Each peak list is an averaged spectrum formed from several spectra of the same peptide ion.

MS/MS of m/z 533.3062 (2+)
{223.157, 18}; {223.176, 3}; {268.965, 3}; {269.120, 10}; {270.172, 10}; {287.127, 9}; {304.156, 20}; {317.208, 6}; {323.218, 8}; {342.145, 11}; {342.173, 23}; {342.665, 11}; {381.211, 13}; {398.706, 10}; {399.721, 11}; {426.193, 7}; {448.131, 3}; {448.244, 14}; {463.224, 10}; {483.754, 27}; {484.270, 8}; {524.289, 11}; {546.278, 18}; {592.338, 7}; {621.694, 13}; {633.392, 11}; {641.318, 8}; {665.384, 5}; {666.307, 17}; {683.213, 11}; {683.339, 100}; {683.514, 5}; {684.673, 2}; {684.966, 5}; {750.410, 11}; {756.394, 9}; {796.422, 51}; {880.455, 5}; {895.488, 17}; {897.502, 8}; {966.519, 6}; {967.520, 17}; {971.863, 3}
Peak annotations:
y2+: 304.156
y4+: 546.278
y5+: 683.339
y5++: 342.173
y6+: 796.422
y6++: 398.706
y7+: 895.488
y7++: 448.244
y8+: 966.519
y8++: 483.754
b3+: 270.172
b6+: 633.392
b6++: 317.208
y2-NH3+: 287.127
y5-NH3+: 666.307
parent-H2O++: 524.289
Suggested sequence: VAVLHLEER
Confidence: 0.99
Calculated mass: 1064.5978 Da
Matched intensity: 61%

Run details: The biological source of the sample is Zea mays. Fragmentation technique: CID.